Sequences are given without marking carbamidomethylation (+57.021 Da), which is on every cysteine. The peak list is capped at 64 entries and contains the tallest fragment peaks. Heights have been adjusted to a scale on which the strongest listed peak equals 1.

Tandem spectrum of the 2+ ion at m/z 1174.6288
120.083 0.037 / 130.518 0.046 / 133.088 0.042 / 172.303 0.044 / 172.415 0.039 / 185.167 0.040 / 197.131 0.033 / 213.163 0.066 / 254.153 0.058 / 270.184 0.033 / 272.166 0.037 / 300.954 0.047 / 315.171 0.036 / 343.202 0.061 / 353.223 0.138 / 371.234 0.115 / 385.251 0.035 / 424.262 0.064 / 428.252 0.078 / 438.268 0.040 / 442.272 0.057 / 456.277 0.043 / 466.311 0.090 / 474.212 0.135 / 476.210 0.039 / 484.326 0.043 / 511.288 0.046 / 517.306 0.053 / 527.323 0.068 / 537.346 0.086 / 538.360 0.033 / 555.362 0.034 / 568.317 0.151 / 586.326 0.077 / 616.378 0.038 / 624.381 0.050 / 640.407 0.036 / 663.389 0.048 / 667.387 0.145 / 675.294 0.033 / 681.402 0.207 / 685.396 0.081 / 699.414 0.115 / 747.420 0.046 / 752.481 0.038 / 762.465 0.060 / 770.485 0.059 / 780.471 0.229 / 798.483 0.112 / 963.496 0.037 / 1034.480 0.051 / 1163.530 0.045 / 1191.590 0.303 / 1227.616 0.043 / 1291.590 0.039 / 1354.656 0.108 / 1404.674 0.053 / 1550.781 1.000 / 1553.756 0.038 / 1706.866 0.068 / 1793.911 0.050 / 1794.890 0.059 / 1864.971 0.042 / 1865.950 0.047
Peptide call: LVGTIASGVPVYPMSEMVEQLK
Estimated confidence: 99%
Alternative assignments: none
Mods: none
Calculated mass: 2347.2167 Da
Mass error: +11.2 ppm
Bonds covered: 13 of 21
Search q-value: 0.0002
Protein: Redox-sensing transcriptional repressor Rex (rex, A0AAW9JT97)
Order not shown by the fragments: L1-V2, I5-A6, P10-V11, P13-M14, S15-E16, E19-K22
Fragment matches:
120.083 0.037 unknown / 130.518 0.046 unknown / 133.088 0.042 unknown / 172.303 0.044 unknown / 172.415 0.039 unknown / 185.167 0.040 a(2) / 197.131 0.033 internal VP / 213.163 0.066 b(2) / 254.153 0.058 internal GVP / 270.184 0.033 b(3) / 272.166 0.037 internal GTI / 300.954 0.047 unknown / 315.171 0.036 internal ASGV / 343.202 0.061 internal GTIA / 353.223 0.138 b(4)-H2O / 371.234 0.115 b(4) / 385.251 0.035 unknown / 424.262 0.064 unknown / 428.252 0.078 unknown / 438.268 0.040 unknown / 442.272 0.057 unknown / 456.277 0.043 unknown / 466.311 0.090 b(5)-H2O / 474.212 0.135 unknown / 476.210 0.039 unknown / 484.326 0.043 unknown / 511.288 0.046 unknown / 517.306 0.053 y(4) / 527.323 0.068 unknown / 537.346 0.086 b(6)-H2O / 538.360 0.033 unknown / 555.362 0.034 b(6) / 568.317 0.151 unknown / 586.326 0.077 unknown / 616.378 0.038 y(5) / 624.381 0.050 b(7)-H2O / 640.407 0.036 unknown / 663.389 0.048 unknown / 667.387 0.145 unknown / 675.294 0.033 internal PMSEMV / 681.402 0.207 b(8)-H2O / 685.396 0.081 unknown / 699.414 0.115 b(8) / 747.420 0.046 y(6) / 752.481 0.038 unknown / 762.465 0.060 unknown / 770.485 0.059 a(9) / 780.471 0.229 b(9)-H2O / 798.483 0.112 b(9) / 963.496 0.037 y(8) / 1034.480 0.051 unknown / 1163.530 0.045 unknown / 1191.590 0.303 y(10) / 1227.616 0.043 unknown / 1291.590 0.039 unknown / 1354.656 0.108 y(11) / 1404.674 0.053 unknown / 1550.781 1.000 y(13) / 1553.756 0.038 unknown / 1706.866 0.068 y(15) / 1793.911 0.050 y(16) / 1794.890 0.059 unknown / 1864.971 0.042 unknown / 1865.950 0.047 unknown

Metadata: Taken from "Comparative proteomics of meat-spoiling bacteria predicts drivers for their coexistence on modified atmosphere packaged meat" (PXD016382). Experimental condition: material: bacterial cells; medium: meat simulation medium; time: exponential growth phase. The enzyme used for digestion was trypsin. Fragment spectra were generated by HCD and measured on Q Exactive HF-X.